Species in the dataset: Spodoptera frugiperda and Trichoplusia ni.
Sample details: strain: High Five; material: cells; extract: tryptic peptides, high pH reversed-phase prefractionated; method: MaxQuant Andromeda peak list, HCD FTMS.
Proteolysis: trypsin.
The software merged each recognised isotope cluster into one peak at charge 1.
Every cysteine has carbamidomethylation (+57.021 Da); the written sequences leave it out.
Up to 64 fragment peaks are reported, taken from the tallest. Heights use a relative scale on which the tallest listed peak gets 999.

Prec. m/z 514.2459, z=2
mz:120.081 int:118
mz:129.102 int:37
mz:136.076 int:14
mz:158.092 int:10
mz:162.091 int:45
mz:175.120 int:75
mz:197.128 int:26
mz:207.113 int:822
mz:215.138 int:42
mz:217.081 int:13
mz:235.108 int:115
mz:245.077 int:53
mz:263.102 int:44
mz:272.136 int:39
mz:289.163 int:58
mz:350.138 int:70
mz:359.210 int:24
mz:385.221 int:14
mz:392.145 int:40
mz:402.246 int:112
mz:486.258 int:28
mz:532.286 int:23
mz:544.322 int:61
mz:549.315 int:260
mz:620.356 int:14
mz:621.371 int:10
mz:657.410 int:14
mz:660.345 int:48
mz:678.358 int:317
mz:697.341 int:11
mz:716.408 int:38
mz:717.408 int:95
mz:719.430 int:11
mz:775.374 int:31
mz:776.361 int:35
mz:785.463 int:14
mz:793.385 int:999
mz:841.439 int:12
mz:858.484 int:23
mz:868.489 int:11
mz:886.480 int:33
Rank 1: SFDEFLNR
ID confidence: 0.99
Mods: none; Precursor error: +0.2 ppm; Explained intensity: 85%; Bonds covered: 6 of 7; Residues whose order the peaks leave open: S1-F2
Assigned peaks:
  175.12 y1
  289.16 y2
  402.25 y3
  549.32 y4
  678.36 y5
  793.39 y6
  235.11 b2
  350.14 b3
  158.09 y1-NH3
  272.14 y2-NH3
  385.22 y3-NH3
  532.29 y4-NH3
  660.35 y5-H2O
  775.37 y6-H2O
  776.36 y6-NH3
  207.11 a2
  217.08 internal DE-CO
  245.08 internal DE
  263.10 internal FD
  392.15 internal FDE
  120.08 imm(F)